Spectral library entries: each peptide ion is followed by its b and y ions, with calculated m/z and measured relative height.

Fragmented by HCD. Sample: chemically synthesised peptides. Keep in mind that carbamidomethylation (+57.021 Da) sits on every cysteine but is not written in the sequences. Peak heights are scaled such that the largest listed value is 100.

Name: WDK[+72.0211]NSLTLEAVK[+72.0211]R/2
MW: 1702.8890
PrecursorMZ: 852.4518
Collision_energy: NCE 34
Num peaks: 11
175.119 100 y_1
375.235 19 y_2
474.303 15 y_3
502.230 28 b_3
545.341 33 y_4
674.383 28 y_5
787.467 31 y_6
888.515 55 y_7
1001.599 22 y_8
1088.631 31 y_9
1202.674 27 y_10

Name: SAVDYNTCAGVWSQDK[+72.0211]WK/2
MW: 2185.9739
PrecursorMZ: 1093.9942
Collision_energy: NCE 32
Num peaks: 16
147.113 40 y_1
159.076 12 b_2
258.145 23 b_3
333.192 10 y_2
373.172 100 b_4
533.308 8 y_3
648.335 16 y_4
650.278 9 b_6
776.394 6 y_5
863.426 13 y_6
927.902 1 b_16 2+
1039.415 2 b_10
1049.505 43 y_7
1148.573 14 y_8
1205.595 17 y_9
1276.632 13 y_10

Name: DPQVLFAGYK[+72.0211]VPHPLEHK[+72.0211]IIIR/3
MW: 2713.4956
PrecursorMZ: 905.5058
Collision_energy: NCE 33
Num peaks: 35
175.119 12 y_1
213.087 5 b_2
288.203 2 y_2
341.146 44 b_3
401.287 4 y_3
440.214 43 b_4
514.371 3 y_4
553.298 19 b_5
595.866 14 y_9 2+
664.396 8 y_10 2+
694.366 1 b_12 2+
700.366 8 b_6
712.922 31 y_11 2+
714.487 3 y_5
762.456 8 y_12 2+
771.404 5 b_7
828.425 2 b_8
851.546 8 y_6
862.515 5 y_13 2+
944.046 4 y_14 2+
972.557 13 y_15 2+
980.589 5 y_7
991.488 1 b_9
1008.075 24 y_16 2+
1081.610 31 y_17 2+
1093.673 2 y_8
1138.152 30 y_18 2+
1187.686 8 y_19 2+
1190.726 59 y_9
1251.715 2 y_20 2+
1327.784 9 y_10
1424.837 100 y_11
1523.906 8 y_12
1724.022 2 y_13
1944.107 1 y_15

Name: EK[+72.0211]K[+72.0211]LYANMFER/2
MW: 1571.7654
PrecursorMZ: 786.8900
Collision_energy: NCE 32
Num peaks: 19
175.119 38 y_1
304.162 8 y_2
330.166 18 b_2
451.230 14 y_3
465.711 1 y_7 2+
496.258 3 b_7 2+
522.253 2 y_8 2+
530.282 20 b_3
582.270 12 y_4
622.311 2 y_9 2+
643.366 6 b_4
696.313 27 y_5
722.369 32 y_10 2+
767.350 47 y_6
806.429 1 b_5
930.414 100 y_7
1043.498 60 y_8
1243.614 39 y_9
1398.661 1 b_10